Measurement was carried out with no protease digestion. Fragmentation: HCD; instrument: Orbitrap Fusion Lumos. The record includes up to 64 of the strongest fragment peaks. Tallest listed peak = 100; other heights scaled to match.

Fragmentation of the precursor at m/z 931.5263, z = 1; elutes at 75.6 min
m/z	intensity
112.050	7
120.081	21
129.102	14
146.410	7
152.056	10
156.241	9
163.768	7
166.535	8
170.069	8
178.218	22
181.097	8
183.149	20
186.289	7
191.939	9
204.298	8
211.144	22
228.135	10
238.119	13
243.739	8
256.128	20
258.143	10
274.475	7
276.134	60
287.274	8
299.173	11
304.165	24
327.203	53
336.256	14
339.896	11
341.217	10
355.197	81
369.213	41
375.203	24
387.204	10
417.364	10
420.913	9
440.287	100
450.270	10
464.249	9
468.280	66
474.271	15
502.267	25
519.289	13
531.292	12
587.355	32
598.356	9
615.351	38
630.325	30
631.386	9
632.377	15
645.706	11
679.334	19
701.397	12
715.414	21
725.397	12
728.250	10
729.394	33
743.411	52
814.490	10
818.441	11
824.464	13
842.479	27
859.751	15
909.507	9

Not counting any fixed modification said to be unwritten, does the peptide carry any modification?
No modifications to list.

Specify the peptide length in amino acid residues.
Residue count: 9.

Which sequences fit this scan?
* LPTGVFQVA (99%)

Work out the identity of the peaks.
464.249 is y4; 818.441 is y8; 211.144 is b2; 369.213 is b4; 468.280 is b5; 615.351 is b6; 743.411 is b7; 842.479 is b8; 299.173 is y3-H2O; 450.270 is b5-H2O; 725.397 is b7-H2O; 824.464 is b8-H2O; 183.149 is a2; 341.217 is a4; 440.287 is a5; 587.355 is a6; 715.414 is a7; 238.119 is int. PTG-H2O; 256.128 is int. PTG; 258.143 is int. TGV; 304.165 is int. GVF; 355.197 is int. PTGV; 375.203 is int. VFQ; 474.271 is int. VFQV; 502.267 is int. PTGVF; 630.325 is int. PTGVFQ; 120.081 is imm F

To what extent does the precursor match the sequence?
Using the theoretical m/z of 931.5247, one obtains an error of +1.7 ppm.